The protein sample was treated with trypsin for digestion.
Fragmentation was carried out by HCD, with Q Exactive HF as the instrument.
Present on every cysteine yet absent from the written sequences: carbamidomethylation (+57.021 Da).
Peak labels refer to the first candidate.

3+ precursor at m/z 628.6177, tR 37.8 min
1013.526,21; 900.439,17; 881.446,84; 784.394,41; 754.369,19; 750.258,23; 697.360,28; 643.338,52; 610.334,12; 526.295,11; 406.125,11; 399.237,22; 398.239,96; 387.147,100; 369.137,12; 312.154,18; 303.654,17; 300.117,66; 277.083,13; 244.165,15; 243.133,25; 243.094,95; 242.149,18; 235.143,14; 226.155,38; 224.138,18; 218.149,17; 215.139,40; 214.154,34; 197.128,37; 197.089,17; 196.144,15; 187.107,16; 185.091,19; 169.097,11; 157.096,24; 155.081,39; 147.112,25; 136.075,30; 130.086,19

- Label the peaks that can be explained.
  y4+ at 398.239 | y10+ at 881.446 | y9+ at 784.394 | y2-H2O+ at 226.155 | y8+ at 697.360 | y1+ at 147.112 | b7+ at 750.258 | y1-NH3+ at 130.086 | y2+ at 244.165 | y5++ at 235.143 | b2+ at 277.083 | b3+ at 406.125 | y6+ at 526.295

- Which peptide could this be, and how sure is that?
  M(+15.99)EEESGAPGVPSGNGAPGPK
P(correct): 99%

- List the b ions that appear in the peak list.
  b2, b3 and b7.

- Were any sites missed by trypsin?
  No missed sites.